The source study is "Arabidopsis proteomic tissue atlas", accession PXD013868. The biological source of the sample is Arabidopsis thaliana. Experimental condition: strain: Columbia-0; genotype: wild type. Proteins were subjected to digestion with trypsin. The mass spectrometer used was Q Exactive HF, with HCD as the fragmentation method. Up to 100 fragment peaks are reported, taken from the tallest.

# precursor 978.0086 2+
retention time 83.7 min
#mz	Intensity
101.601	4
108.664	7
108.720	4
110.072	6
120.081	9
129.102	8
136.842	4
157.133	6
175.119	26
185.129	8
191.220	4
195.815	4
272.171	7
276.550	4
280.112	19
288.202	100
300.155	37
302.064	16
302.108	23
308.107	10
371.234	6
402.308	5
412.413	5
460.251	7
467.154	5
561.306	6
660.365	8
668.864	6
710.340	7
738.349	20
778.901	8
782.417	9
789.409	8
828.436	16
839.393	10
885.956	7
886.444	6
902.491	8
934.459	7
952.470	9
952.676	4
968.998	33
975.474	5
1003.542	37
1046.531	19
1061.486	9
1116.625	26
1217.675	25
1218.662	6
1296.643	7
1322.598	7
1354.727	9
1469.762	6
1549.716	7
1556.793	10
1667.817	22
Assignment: AIDVSDHTITLEVTGDLR (confidence 99%)
Mods: none; Elemental formula: C83H139N23O31; Mass error: +1.0 ppm; Intensity explained: 67%; Backbone bonds with an ion: 15 of 17; Precursor neutral mass: 1954.003 Da; Residues the ladder does not order: A1-I2, G15-D16
Fragment matches: 110.072 (imm H), 157.133 (a2), 175.119 (y1), 185.129 (b2), 288.202 (y2), 300.155 (b3), 460.251 (y4), 561.306 (y5), 660.365 (y6), 668.864 (y12-18^2), 738.349 (b7), 778.901 (y14^2), 789.409 (y7), 828.436 (y15^2), 839.393 (b8), 885.956 (y16^2), 902.491 (y8), 934.459 (b9-18), 952.470 (b9), 968.998 (parent-18^2), 1003.542 (y9), 1116.625 (y10), 1217.675 (y11), 1354.727 (y12), 1469.762 (y13), 1556.793 (y14), 1667.817 (b16)